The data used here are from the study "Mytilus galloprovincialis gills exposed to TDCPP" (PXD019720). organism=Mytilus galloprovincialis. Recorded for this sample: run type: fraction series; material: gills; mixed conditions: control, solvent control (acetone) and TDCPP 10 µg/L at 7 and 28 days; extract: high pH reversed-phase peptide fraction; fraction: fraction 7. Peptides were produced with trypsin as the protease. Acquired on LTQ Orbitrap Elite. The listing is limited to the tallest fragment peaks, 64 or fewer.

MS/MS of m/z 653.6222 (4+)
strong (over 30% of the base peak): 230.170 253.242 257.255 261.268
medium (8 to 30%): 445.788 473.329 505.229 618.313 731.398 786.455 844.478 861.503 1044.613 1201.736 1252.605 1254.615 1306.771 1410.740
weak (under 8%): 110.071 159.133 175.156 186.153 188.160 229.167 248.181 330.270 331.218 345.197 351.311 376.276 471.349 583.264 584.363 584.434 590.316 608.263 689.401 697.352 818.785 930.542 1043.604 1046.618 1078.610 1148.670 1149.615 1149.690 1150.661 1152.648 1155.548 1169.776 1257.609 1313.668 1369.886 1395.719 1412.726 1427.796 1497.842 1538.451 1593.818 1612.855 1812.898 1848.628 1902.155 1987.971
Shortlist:
1. [+229.1629]-DC[+57.0215]ILLK[+229.1629]PPC[+57.0215]GGRPSEPK[+229.1629]: 0.99
Mods: a TMT 6/10/11-plex tag on the N-terminus, carbamidomethylation on C2, a TMT 6/10/11-plex tag on K6, carbamidomethylation on C9 and a TMT 6/10/11-plex tag on K17; Chemical formula: C106[13C]12H198N27[15N]3O31S2; Matched intensity: 35%; Source protein: Chitin-binding type-4 domain-containing protein (MGAL_10B028315, A0A8B6DL47); Organism: Mytilus galloprovincialis; Measured neutral mass: 2610.460 Da; Order taken from the database: P7-R12, S14-E15
Peak assignments:
tag ion: 230.170
y11: 1410.740
y2: 473.329
b4: 731.398
y5: 786.455
b5: 844.478
b6: 1201.736
b3: 618.313
b2: 505.229
y1: 376.276
b1: 345.197
a3: 590.316
y4: 689.401
internal LLK[+229.1629]: 584.434
y11-NH3^2+: 697.352
y3-H2O: 584.363